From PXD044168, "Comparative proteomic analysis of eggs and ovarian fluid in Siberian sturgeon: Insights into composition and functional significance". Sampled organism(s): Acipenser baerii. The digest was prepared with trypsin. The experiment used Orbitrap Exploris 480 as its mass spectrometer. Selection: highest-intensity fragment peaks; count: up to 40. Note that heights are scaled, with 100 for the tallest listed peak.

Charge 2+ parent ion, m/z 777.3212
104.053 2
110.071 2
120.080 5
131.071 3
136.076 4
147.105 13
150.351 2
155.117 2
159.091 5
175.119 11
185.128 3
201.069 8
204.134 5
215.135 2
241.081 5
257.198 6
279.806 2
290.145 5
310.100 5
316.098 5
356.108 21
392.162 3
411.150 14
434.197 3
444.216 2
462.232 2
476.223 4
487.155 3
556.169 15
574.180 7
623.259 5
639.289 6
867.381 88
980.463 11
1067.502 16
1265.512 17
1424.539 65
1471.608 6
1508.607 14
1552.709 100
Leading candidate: (pyro)-QEDMSLPMYWDR
Confidence in the match: 99%
PTMs: cyclisation to pyroglutamate on the N-terminus
Elemental formula: C68H96N16O22S2
Calculated mass: 1552.6327 Da
Mass error: -3.1 ppm
Order not fixed by the main ion series: Q1-E2, P7-M8
Fragment annotation:
* 867.38 = y6+
* 356.11 = b3+
* 1067.50 = y8+
* 556.17 = b5-H2O+
* 980.46 = y7+
* 175.12 = y1+
* 574.18 = b5+
* 639.29 = y4+
* 159.09 = immonium W
* 241.08 = b2+
* 290.15 = y2+
* 136.08 = immonium Y
* 476.22 = y3+
* 487.16 = b4+
* 434.20 = y6++
* 392.16 = int(PMY)
* 104.05 = immonium M